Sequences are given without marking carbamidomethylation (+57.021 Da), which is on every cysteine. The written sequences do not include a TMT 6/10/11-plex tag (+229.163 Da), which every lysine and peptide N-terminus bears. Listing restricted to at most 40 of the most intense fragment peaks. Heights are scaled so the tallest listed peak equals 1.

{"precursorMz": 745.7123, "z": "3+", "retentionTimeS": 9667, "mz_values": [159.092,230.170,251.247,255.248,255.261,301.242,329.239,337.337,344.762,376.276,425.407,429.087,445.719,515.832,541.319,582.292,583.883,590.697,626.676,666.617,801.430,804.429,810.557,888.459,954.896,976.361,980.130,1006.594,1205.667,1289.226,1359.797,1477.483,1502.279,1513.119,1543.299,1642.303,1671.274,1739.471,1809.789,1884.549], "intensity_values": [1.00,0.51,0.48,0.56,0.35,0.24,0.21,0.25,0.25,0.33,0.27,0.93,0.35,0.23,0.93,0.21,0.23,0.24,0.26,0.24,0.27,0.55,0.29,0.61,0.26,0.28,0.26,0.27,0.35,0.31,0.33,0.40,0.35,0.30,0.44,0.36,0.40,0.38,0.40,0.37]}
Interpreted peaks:
y1 +K 376.276
y5 804.429
b1 +V 329.239
b3 +PD 541.319
b5 +PY 801.430
b6 +S 888.459
a1 301.242
imm W 159.092
intact tag 230.170
Peptide call: VPDPYSWLEDPDSEK
Posterior probability: 0.90
Modified residues: only the fixed ones
Molecular formula: C96[13C]8H153N19[15N]2O33
Calculated mass: 2234.1149 Da
Precursor error: +0.1 ppm
Matched intensity: 31%
Bonds covered: 6 of 14
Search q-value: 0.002
Species: Cyprinodon variegatus
Measured neutral mass: 2234.115 Da
Stretches of unproven order: P2-D3, P4-Y5, W7-D10, P11-E14

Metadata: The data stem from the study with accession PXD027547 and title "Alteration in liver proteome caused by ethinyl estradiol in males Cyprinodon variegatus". The sample under study is from Cyprinodon variegatus. Experimental condition: run type: fraction series; material: liver; sex: male; TMT mix: 5 ethinyl estradiol 100 ng/L pools and 5 solvent control (DMSO) pools; time: 7 days exposure. The proteins underwent trypsin digestion. Acquired on LTQ Orbitrap Elite.